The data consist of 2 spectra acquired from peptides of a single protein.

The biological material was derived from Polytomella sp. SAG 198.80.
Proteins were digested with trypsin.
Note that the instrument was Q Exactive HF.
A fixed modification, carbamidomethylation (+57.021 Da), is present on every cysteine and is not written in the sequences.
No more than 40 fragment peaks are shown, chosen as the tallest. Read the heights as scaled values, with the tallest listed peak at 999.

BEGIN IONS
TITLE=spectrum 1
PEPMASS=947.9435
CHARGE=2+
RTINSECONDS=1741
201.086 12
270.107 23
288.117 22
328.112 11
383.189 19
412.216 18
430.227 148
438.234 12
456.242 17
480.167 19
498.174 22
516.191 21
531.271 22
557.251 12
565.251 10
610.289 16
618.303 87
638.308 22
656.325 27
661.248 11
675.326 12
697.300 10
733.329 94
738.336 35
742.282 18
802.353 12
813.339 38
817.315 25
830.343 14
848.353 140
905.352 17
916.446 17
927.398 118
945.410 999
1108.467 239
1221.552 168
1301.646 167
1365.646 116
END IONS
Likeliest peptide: AESISSVLYPN[Deamidated]DSTPEGK 98%
Interpreted peaks:
945.410 y9
1108.467 y10
1221.552 y11
430.227 y4
848.353 y8
927.398 y9-H2O
733.329 y7
618.303 y6
656.325 b7-H2O
270.107 b3-H2O
288.117 b3
531.271 y5
516.191 int PN[Deamidated]DST
383.189 b4-H2O
412.216 y4-H2O
830.343 y8-H2O
201.086 b2
557.251 b6-H2O
328.112 int PN[Deamidated]D

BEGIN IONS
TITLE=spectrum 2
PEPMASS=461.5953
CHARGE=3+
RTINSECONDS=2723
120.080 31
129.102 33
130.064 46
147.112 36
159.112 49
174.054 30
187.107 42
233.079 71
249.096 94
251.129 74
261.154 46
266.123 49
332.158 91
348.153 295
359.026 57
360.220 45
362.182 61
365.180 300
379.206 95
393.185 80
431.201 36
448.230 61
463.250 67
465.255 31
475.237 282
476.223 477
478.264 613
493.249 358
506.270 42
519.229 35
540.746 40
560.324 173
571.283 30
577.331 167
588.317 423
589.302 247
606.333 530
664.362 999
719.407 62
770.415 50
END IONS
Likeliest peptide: QHLNLLSVIW[Dioxidation]K 90%
Interpreted peaks:
664.362 y5
478.264 y3
606.333 b5
476.223 b4-NH3
588.317 b5-H2O
493.249 b4
365.180 y2
348.153 y2-NH3
475.237 b4-H2O
589.302 b5-NH3
577.331 y4
379.206 b3
249.096 b2-NH3
332.158 int IW[Dioxidation]
362.182 b3-NH3
266.123 b2
159.112 int SV-CO
187.107 int SV
147.112 y1
129.102 y1-H2O
465.255 a4

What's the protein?
Alpha-1,4 glucan phosphorylase (PPAR00522_LOCUS10682, A0A7S0V133, Polytomella parva).

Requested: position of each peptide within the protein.
AESISSVLYPNDSTPEGK (312-329), QHLNLLSVIWK (620-630).

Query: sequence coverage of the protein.
3% of the sequence (29 out of 879 residues).